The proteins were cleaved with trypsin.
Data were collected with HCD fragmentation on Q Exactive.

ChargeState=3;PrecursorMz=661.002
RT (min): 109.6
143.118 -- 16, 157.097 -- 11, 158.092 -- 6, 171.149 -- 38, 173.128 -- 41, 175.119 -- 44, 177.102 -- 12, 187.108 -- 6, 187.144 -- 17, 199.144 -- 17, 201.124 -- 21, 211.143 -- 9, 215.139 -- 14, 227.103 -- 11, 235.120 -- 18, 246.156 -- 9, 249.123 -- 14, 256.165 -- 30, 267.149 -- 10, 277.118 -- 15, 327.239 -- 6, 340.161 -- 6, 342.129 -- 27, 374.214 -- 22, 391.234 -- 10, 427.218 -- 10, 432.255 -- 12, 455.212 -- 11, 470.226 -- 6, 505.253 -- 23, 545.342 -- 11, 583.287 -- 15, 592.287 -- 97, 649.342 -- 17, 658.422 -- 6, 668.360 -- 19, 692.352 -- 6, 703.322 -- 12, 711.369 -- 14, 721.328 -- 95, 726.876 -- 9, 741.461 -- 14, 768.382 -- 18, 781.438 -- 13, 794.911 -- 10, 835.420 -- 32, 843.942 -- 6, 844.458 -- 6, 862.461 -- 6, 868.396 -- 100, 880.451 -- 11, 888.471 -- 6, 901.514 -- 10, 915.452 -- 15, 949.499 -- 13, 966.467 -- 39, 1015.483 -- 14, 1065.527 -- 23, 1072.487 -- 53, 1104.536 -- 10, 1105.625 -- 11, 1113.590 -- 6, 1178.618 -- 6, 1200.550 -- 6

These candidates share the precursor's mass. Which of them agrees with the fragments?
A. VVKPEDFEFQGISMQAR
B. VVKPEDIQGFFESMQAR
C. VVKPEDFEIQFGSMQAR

B, VVKPEDIQGFFESMQAR. Matched b and y ion counts: 8 for A, 14 for B and 8 for C.

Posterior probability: 99%
Annotated peaks: y1 = 175.12, y2 = 246.16, y3 = 374.21, y4 = 505.25, y5 = 592.29, y6 = 721.33, y7 = 868.40, y9 = 1072.49, y10 = 1200.55, b2 = 199.14, b3 = 327.24, b6 = 668.36, b7 = 781.44, b10 = 1113.59, y1-17 = 158.09, y6-18 = 703.32, b9-17 = 949.50, a2 = 171.15, int PE = 227.10, int FE-28 = 249.12, int FE = 277.12, int PED = 342.13, int PEDI = 455.21, int KPED = 470.23